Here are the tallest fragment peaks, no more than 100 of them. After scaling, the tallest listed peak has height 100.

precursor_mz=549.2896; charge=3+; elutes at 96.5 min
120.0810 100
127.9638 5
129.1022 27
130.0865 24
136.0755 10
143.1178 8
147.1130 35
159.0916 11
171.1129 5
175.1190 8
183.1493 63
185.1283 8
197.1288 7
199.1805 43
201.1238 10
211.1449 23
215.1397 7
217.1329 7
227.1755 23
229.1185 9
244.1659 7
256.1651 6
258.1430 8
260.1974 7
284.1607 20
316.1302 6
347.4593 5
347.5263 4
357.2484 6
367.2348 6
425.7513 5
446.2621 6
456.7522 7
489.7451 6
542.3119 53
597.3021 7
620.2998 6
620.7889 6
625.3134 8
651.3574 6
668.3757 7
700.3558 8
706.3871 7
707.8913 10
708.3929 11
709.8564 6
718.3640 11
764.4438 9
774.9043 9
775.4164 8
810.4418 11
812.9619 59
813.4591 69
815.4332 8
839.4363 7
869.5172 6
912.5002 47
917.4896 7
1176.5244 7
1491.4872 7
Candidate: PLWEAHPFFNFIK (0.99)
Mods: none
Elemental formula: C84H112N18O17
Calculated mass: 1644.8453 Da
Mass error: +1.0 ppm
Explained intensity: 45%
Bond coverage: 9 of 12
Protein: Poly(R)-hydroxyalkanoic acid synthase, class I (Pden_0958, A1B0M5)
Protein positions: 294-306
Ion assignments: 147.11: y1, 260.20: y2, 668.38: y5, 912.50: y7, 456.75: y7^2+, 625.31: y10^2+, 718.36: y11^2+, 774.90: y12^2+, 211.14: b2, 597.30: b5, 489.75: b8^2+, 620.30: b10^2+, 129.10: y1-18, 130.09: y1-17, 651.36: y5-17, 709.86: y11-17^2+, 183.15: a2, 316.13: int. WE, 120.08: imm. F, 159.09: imm. W

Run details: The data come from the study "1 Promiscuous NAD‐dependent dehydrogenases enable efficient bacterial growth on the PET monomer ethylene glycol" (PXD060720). Species sampled: Paracoccus denitrificans SD1. The sample: material: cells. The proteins underwent trypsin digestion. These are HCD spectra acquired on Orbitrap Exploris 480.